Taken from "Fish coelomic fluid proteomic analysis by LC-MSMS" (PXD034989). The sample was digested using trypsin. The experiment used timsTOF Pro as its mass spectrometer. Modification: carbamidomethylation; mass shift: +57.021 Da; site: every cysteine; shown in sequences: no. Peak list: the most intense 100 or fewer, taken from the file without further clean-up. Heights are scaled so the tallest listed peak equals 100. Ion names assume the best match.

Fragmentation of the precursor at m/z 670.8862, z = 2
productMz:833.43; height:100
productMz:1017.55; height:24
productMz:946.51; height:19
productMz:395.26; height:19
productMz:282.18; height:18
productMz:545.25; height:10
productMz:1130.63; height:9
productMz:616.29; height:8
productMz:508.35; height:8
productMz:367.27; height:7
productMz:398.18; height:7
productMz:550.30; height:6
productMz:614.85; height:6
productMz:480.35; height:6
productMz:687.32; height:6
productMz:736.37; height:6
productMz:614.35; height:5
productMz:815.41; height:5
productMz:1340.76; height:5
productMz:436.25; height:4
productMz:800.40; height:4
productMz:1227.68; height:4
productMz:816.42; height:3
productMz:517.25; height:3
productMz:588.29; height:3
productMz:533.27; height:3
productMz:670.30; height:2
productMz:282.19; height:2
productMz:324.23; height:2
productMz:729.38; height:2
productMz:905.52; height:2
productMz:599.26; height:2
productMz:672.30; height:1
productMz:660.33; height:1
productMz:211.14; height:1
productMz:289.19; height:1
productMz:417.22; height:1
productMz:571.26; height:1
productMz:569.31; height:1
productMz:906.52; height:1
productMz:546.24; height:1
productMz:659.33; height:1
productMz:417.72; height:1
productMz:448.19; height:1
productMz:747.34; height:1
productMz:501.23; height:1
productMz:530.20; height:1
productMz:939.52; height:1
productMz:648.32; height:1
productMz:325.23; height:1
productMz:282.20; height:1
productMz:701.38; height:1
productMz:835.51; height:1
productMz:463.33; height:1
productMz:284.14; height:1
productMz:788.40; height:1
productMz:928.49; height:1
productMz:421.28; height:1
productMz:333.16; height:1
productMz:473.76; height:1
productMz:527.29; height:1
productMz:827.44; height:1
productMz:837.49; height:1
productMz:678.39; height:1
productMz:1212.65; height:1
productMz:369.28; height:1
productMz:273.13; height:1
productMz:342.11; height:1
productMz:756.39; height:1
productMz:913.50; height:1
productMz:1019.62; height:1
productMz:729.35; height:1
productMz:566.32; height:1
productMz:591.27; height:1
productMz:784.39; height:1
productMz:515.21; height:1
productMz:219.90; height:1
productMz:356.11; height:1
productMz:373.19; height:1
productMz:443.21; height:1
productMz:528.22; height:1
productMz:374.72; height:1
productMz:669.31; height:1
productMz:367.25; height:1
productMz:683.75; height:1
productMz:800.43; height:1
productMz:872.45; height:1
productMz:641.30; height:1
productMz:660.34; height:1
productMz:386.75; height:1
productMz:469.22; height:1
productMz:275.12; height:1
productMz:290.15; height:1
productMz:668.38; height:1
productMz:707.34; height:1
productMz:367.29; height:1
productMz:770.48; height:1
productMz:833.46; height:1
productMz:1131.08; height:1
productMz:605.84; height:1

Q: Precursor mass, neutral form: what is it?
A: Take the m/z, subtract 1.00728, multiply what remains by 2, and you get 1339.758 Da.

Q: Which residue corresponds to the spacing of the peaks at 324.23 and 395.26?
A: They sit 71.03 apart, and that matches alanine (A) (residue mass 71.04).

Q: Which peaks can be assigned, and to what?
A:
211.14,b2
282.18,int PIA
284.14,int PW
289.19,y3
324.23,b3
325.23,b3 M+1
333.16,int NFA
367.27,a4
395.26,b4
398.18,int PWN
417.22,y7²⁺
417.72,y7²⁺ M+1
436.25,y4
448.19,int WNF
473.76,y8²⁺
480.35,a5
508.35,b5
533.27,y5-NH3
545.25,int PWNF
550.30,y5
605.84,y11-NH3²⁺
614.35,y11²⁺
614.85,y11²⁺ M+1
616.29,int PWNFA
687.32,int PWNFAA
736.37,y6
833.43,y7
905.52,b8
906.52,b8 M+1
946.51,y8
1017.55,y9
1130.63,y10
1227.68,y11
1340.76,precursor

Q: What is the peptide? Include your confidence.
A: IPIAIPWNFAAK
Posterior probability: 99%

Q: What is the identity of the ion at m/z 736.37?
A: The signal at m/z 736.37 corresponds to y6, namely the last 6 residues (WNFAAK), charge 1+.